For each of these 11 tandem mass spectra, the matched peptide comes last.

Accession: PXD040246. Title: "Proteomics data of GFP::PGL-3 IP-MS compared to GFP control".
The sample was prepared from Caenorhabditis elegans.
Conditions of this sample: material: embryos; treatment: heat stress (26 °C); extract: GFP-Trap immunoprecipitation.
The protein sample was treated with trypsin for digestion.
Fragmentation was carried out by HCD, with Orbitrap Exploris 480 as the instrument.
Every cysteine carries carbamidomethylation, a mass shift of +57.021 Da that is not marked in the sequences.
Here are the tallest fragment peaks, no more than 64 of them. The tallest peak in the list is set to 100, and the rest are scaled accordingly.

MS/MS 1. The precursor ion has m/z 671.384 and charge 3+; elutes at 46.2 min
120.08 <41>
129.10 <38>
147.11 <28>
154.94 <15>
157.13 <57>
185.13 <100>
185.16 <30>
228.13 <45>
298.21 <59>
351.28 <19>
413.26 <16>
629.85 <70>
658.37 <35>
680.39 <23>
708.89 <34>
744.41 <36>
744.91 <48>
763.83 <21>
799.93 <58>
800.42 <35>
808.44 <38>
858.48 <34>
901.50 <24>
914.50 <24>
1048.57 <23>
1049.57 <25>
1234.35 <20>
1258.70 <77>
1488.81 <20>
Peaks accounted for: 147.11 is y1 | 658.37 is y6 | 901.50 is y8 | 1048.57 is y9 | 1258.70 is y11 | 629.85 is y11^2+ | 680.39 is y12^2+ | 708.89 is y13^2+ | 744.41 is y14^2+ | 808.44 is y15^2+ | 914.50 is y17^2+ | 185.13 is b2 | 298.21 is b3 | 129.10 is y1-H2O | 799.93 is y15-NH3^2+ | 157.13 is a2 | 228.13 is int VQ | 120.08 is imm(F) | 744.91 is y14^2+ iso1 | 1049.57 is y9 iso1
Peptide call: IAIVQAGTPLFDKPATLEK
Confidence: near certain, 99%
Mods: none
Elemental formula: C93H154N22O27
From protein: CN hydrolase domain-containing protein (nit-1, Q23384)
Location: 4-22
Order not fixed by the main ion series: I1-A2, P9-L10, D12-K13, P14-E18

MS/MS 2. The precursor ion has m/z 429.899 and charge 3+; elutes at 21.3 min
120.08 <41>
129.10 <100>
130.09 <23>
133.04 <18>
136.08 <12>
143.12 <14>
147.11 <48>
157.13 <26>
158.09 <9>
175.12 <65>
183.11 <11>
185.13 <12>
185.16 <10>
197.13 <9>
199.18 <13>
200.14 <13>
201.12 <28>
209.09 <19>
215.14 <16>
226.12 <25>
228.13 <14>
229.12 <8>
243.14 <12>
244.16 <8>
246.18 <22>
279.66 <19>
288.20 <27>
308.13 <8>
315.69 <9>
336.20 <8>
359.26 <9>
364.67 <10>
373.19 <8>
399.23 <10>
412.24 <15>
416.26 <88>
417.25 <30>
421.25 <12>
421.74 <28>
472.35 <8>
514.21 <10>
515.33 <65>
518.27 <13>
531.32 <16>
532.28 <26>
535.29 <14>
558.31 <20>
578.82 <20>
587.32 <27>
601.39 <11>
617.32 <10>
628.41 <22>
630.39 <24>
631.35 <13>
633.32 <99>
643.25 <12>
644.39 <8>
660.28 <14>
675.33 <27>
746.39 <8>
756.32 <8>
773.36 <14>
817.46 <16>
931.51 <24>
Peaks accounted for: 175.12 is y1 | 288.20 is y2 | 416.26 is y3 | 515.33 is y4 | 628.41 is y5 | 660.28 is b5 | 773.36 is b6 | 158.09 is y1-NH3 | 399.23 is y3-NH3 | 514.21 is b4-H2O | 643.25 is b5-NH3 | 756.32 is b6-NH3 | 133.04 is a1
Peptide call: CNKEQLVQLR
Confidence: near certain, 99%
Mods: only the fixed ones
Elemental formula: C53H94N18O17S
Order not fixed by the main ion series: C1-Q5

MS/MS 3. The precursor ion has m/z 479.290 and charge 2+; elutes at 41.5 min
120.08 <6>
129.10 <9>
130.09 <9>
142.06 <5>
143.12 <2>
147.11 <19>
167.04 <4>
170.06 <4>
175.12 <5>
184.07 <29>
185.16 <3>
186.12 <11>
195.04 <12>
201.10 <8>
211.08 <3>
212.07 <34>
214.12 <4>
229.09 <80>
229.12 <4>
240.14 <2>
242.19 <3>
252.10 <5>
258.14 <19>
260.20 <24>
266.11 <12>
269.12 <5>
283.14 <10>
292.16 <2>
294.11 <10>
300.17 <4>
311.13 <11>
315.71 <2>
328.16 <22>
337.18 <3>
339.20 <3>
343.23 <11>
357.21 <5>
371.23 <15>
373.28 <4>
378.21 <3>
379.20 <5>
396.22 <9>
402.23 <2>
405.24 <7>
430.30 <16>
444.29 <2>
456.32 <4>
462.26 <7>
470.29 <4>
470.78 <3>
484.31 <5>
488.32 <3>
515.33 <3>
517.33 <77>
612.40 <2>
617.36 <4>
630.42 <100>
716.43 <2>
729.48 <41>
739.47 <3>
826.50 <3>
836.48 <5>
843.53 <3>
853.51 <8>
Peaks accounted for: 147.11 is y1 | 260.20 is y2 | 373.28 is y3 | 430.30 is y4 | 517.33 is y5 | 630.42 is y6 | 315.71 is y6^2+ | 729.48 is y7 | 843.53 is y8 | 229.09 is b2 | 328.16 is b3 | 129.10 is y1-H2O | 130.09 is y1-NH3 | 242.19 is y2-H2O | 612.40 is y6-H2O | 826.50 is y8-NH3 | 211.08 is b2-H2O | 212.07 is b2-NH3 | 311.13 is b3-NH3 | 201.10 is a2 | 300.17 is a3 | 470.78 is precursor-NH3^2+ | 186.12 is int NV-CO | 214.12 is int NV | 240.14 is int ISG-H2O | 258.14 is int ISG | 357.21 is int VISG | 371.23 is int ISGL
Peptide call: NNVISGLLK
Confidence: near certain, 99%
Mods: none
Elemental formula: C42H76N12O13
From protein: Rad60/SUMO-like domain-containing protein (CELE_T04A8.8, Q22144)
Location: 107-115
Order not fixed by the main ion series: none

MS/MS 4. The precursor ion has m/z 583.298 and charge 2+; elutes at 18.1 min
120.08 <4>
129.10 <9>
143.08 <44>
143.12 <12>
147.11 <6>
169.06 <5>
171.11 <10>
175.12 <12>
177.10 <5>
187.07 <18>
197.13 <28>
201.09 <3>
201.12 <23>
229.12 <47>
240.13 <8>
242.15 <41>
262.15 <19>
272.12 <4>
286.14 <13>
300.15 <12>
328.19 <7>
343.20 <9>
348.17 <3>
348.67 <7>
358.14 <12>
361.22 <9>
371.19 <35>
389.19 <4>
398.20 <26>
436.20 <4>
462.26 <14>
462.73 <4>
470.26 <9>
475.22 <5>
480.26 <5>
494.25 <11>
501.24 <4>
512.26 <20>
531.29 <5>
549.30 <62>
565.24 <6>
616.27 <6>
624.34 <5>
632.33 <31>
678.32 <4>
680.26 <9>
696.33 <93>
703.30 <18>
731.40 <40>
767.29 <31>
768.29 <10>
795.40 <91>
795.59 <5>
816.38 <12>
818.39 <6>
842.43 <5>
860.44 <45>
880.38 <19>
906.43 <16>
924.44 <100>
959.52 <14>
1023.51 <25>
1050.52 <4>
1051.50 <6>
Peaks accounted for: 175.12 is y1 | 262.15 is y2 | 361.22 is y3 | 462.26 is y4 | 549.30 is y5 | 696.33 is y6 | 348.67 is y6^2+ | 795.40 is y7 | 398.20 is y7^2+ | 924.44 is y8 | 462.73 is y8^2+ | 1023.51 is y9 | 512.26 is y9^2+ | 143.08 is b2 | 242.15 is b3 | 371.19 is b4 | 470.26 is b5 | 531.29 is y5-H2O | 632.33 is y6-CH4SO | 678.32 is y6-H2O | 731.40 is y7-CH4SO | 389.19 is y7-H2O^2+ | 860.44 is y8-CH4SO | 906.43 is y8-H2O | 959.52 is y9-CH4SO | 480.26 is y9-CH4SO^2+ | 343.20 is a4 | 143.12 is int AV-CO | 171.11 is int AV | 201.12 is int TV | 229.12 is int VE | 300.15 is int AVE | 328.19 is int VEV | 475.22 is int VEVM[Oxidation]
Peptide call: AAVEVM[Oxidation]STVSR
Confidence: near certain, 99%
Mods: oxidation on M6
Elemental formula: C47H84N14O18S
From protein: Ubiquitin carboxyl-terminal hydrolase 47 (CELE_T05H10.1, Q22240)
Location: 832-842
Order not fixed by the main ion series: none

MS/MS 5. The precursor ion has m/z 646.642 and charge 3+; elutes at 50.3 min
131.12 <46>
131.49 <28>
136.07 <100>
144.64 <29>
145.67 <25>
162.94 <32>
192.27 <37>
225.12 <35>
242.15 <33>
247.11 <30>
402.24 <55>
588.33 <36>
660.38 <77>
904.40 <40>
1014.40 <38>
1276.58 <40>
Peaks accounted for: 402.24 is y4 | 588.33 is y5 | 1276.58 is y10 | 242.15 is b2 | 904.40 is y14-NH3^2+ | 225.12 is b2-NH3 | 136.07 is imm(Y)
Peptide call: IQCFICHDYIWGIGR
Confidence: very likely, 90%
Mods: only the fixed ones
Elemental formula: C88H128N24O22S2
From protein: Protein kinase C-like 3 (pkc-3, Q19266)
Location: 139-153
Order not fixed by the main ion series: I1-Q2, C3-I5, C6-I10, G12-R15

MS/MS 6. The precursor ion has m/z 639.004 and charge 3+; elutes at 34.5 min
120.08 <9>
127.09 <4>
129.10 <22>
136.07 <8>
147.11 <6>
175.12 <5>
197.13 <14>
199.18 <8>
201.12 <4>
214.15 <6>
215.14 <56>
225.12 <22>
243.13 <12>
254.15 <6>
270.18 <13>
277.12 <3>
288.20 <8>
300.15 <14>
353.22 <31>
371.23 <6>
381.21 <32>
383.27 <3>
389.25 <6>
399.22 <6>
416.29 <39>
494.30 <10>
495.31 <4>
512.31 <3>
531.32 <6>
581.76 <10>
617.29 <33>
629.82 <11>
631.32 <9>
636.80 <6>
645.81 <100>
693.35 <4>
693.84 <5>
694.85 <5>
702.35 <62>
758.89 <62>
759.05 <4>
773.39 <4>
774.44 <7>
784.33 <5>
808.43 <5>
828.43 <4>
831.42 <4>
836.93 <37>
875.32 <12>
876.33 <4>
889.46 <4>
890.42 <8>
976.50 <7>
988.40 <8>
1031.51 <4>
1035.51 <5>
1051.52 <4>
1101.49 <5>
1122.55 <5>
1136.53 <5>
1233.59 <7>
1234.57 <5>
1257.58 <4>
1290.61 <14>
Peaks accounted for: 147.11 is y1 | 416.29 is y3 | 531.32 is y4 | 774.44 is y6 | 889.46 is y7 | 976.50 is y8 | 1136.53 is y9 | 1233.59 is y10 | 617.29 is y10^2+ | 1290.61 is y11 | 645.81 is y11^2+ | 702.35 is y12^2+ | 758.89 is y13^2+ | 808.43 is y14^2+ | 836.93 is y15^2+ | 243.13 is b2 | 300.15 is b3 | 399.22 is b4 | 512.31 is b5 | 129.10 is y1-H2O | 636.80 is y11-H2O^2+ | 693.35 is y12-H2O^2+ | 693.84 is y12-NH3^2+ | 828.43 is y15-NH3^2+ | 225.12 is b2-H2O | 381.21 is b4-H2O | 494.30 is b5-H2O | 215.14 is a2 | 371.23 is a4 | 270.18 is int LGV | 383.27 is int LGVL
Peptide call: ELGVLLGPCSDKDDIRK
Confidence: near certain, 99%
Mods: only the fixed ones
Elemental formula: C81H139N23O28S
From protein: ATP-citrate synthase (acly-2, P90731)
Location: 168-184
Order not fixed by the main ion series: E1-L2, K12-D13, I15-R16

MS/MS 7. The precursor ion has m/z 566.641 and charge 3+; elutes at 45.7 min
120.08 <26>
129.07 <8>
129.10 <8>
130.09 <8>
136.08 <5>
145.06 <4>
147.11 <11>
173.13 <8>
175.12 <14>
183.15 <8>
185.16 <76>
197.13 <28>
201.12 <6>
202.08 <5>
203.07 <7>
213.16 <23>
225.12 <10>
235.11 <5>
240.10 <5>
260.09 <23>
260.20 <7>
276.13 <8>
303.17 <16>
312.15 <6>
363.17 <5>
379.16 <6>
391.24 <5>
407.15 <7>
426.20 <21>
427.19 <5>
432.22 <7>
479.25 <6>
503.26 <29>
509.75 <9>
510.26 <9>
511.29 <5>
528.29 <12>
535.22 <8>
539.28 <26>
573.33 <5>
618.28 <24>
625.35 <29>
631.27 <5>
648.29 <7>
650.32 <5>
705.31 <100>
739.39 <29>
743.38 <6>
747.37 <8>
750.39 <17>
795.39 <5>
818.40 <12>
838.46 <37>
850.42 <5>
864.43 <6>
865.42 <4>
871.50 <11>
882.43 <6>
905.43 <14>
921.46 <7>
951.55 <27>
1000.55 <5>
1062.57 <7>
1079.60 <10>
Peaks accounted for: 147.11 is y1 | 260.20 is y2 | 391.24 is y3 | 528.29 is y4 | 625.35 is y5 | 739.39 is y6 | 838.46 is y7 | 951.55 is y8 | 1079.60 is y9 | 743.38 is y13^2+ | 213.16 is b2 | 747.37 is b7 | 129.10 is y1-H2O | 130.09 is y1-NH3 | 1062.57 is y9-NH3 | 185.16 is a2 | 260.09 is int SGD | 407.15 is int SGDF | 479.25 is int PHML | 120.08 is imm(F)
Peptide call: VLSGDFQIVNPHMLK
Confidence: near certain, 99%
Mods: none
Elemental formula: C77H124N20O21S
From protein: Ribonucleoside-diphosphate reductase large subunit (rnr-1, Q03604)
Location: 635-649
Order not fixed by the main ion series: V1-L2, S3-F6

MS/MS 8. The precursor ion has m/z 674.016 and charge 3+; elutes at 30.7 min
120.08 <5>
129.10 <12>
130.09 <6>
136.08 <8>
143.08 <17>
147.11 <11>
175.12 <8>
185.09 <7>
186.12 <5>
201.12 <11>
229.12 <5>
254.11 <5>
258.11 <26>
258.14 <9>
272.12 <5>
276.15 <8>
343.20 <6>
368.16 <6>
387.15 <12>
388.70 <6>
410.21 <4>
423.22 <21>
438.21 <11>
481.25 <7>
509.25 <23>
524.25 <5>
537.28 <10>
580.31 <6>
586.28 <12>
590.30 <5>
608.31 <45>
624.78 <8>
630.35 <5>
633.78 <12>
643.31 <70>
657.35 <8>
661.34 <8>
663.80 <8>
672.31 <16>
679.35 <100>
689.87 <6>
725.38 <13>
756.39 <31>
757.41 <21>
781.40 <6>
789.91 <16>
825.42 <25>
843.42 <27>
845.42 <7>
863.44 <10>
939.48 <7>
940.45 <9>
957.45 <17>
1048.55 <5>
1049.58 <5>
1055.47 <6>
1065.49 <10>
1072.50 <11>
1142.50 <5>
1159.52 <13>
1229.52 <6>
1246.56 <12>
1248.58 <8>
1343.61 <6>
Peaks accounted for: 147.11 is y1 | 757.41 is y8 | 689.87 is y14^2+ | 725.38 is y15^2+ | 789.91 is y16^2+ | 825.42 is y17^2+ | 939.48 is y19^2+ | 143.08 is b2 | 258.11 is b3 | 129.10 is y1-H2O | 130.09 is y1-NH3 | 186.12 is y2-H2O | 843.42 is b18-NH3^2+ | 272.12 is int AEA | 343.20 is int AVAT | 136.08 is imm(Y)
Peptide call: AADLAEATSAAYKPAVATNGK
Confidence: very likely, 90%
Mods: none
Elemental formula: C87H142N24O31
From protein: Transcription factor dcp-66 (dcp-66, G5ED89)
Location: 233-253
Order not fixed by the main ion series: T8-K13, P14-G20

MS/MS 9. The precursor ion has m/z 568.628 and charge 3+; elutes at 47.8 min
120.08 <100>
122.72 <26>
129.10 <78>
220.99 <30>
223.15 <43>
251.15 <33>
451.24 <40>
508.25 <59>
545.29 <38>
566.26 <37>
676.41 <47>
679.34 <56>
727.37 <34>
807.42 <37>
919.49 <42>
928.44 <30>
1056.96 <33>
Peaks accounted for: 566.26 is y4 | 679.34 is y5 | 807.42 is y6 | 727.37 is y11^2+ | 251.15 is b2 | 508.25 is b4 | 223.15 is a2 | 120.08 is imm(F)
Peptide call: HIEQIFEKLDEFR
Confidence: very likely, 90%
Mods: none
Elemental formula: C78H118N20O23
From protein: Intron-binding protein aquarius (emb-4, Q9U1Q7)
Location: 1002-1014
Order not fixed by the main ion series: H1-I2, E3-Q4, I5-E7, D10-R13

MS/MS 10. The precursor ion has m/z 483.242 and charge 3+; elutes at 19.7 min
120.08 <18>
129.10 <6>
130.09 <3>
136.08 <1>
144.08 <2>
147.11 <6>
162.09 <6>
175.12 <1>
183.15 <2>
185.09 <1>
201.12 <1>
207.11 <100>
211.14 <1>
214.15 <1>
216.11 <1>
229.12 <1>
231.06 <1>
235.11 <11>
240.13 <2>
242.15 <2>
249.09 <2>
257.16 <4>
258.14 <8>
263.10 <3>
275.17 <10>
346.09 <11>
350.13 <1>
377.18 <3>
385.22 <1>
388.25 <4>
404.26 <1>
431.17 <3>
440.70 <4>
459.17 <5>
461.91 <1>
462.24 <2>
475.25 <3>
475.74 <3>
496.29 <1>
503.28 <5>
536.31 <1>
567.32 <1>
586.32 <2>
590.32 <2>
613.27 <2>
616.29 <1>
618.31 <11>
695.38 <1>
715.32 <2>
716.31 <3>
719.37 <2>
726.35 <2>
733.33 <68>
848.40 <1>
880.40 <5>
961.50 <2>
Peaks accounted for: 147.11 is y1 | 404.26 is y3 | 590.32 is y5 | 719.37 is y6 | 848.40 is y7 | 961.50 is y8 | 586.32 is y10^2+ | 129.10 is y1-H2O | 130.09 is y1-NH3 | 536.31 is b5-CH4SO | 249.09 is a2 | 461.91 is precursor-CH4SO^3+ | 462.24 is precursor-CH4SO^3+ iso1
Peptide call: M[Oxidation]EPILEEGETRK
Confidence: very likely, 90%
Mods: oxidation on M1
Elemental formula: C60H102N16O23S
From protein: Condensin-2 complex subunit kle-2 (kle-2, P34341)
Location: 719-730
Order not fixed by the main ion series: M1-E2, P3-I4, G8-E9, T10-R11

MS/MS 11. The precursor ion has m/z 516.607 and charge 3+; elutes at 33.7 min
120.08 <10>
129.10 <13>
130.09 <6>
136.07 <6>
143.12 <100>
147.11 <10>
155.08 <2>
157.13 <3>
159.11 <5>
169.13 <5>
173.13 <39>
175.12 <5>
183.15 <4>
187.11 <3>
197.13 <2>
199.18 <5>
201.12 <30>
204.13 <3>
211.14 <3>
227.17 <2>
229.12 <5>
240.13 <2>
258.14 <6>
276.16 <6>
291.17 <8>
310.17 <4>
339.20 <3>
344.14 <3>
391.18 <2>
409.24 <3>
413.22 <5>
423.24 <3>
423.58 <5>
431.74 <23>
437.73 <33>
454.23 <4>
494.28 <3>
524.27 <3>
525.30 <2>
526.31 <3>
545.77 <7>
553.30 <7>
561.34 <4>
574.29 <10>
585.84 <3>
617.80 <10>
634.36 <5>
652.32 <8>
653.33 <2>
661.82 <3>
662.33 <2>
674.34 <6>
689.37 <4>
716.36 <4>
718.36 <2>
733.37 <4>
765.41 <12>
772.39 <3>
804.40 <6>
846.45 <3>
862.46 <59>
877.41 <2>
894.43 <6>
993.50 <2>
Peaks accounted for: 147.11 is y1 | 276.16 is y2 | 391.18 is y3 | 894.43 is y7 | 993.50 is y8 | 545.77 is y9^2+ | 574.29 is y10^2+ | 617.80 is y11^2+ | 674.34 is y12^2+ | 201.12 is b2 | 129.10 is y1-H2O | 130.09 is y1-NH3 | 258.14 is y2-H2O | 877.41 is y7-NH3 | 173.13 is a2 | 120.08 is imm(F)
Peptide call: SLLSGPVNNFKDEK
Confidence: near certain, 99%
Mods: none
Elemental formula: C68H110N18O23
From protein: Innexin-3 (inx-3, Q19746)
Location: 316-329
Order not fixed by the main ion series: S1-L2, N8-K11